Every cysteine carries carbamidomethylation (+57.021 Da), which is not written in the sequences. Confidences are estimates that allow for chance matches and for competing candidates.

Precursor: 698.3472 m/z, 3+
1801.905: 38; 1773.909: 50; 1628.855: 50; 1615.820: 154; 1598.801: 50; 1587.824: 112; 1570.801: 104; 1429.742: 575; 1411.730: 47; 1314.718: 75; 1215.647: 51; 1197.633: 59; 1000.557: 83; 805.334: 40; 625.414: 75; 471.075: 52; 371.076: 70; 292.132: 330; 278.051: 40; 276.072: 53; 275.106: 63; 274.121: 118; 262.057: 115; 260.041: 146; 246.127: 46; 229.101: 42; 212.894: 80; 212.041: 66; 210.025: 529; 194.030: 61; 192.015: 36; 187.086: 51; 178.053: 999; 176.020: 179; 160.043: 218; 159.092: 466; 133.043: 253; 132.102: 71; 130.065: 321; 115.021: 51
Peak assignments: y1+ at 132.102, immonium C(cam) at 133.043, immonium W at 159.092, y2-H2O+ at 274.121, y2+ at 292.132, b5+ at 625.414, b8+ at 1000.557, b10-H2O+ at 1197.633, b10+ at 1215.647, b11+ at 1314.718, b12-H2O+ at 1411.730, b12+ at 1429.742, a13+ at 1587.824, b13-NH3+ at 1598.801, b13+ at 1615.820, a14+ at 1773.909, b14+ at 1801.905
Assignment: VIRKQPYDNTVDWWCL - 99%
PTMs: only the fixed ones; Calculated mass: 2092.0200 Da; Matched intensity: 43%; Bonds covered: 8 of 15; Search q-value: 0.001; Protein match: Serine/threonine-protein kinase Sgk3 (SGK3, Q96BR1); Location: 332-347; Observed mass: 2092.020 Da; Peptide ends: one end was not made by the enzyme; Order taken from the database: V1-Q5, P6-D8, N9-T10

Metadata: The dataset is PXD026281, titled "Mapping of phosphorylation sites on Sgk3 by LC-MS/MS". Organism: Homo sapiens. The study maps phosphorylation sites on recombinant human Sgk3 kinase purified from two expression hosts, insect Sf9 cells and human HEK 293T cells, to check stimulation loop, turn motif and hydrophobic motif phosphorylation. Each purified protein was digested with GluC and analysed by LC-MS/MS. Sample conditions: strain: Sf9 insect cells (expression host); material: purified recombinant Sgk3 protein; extract: GluC digest. The peptides result from digestion with Glu-C. Note that the instrument was Q Exactive. The software merged each recognised isotope cluster into one peak at charge 1.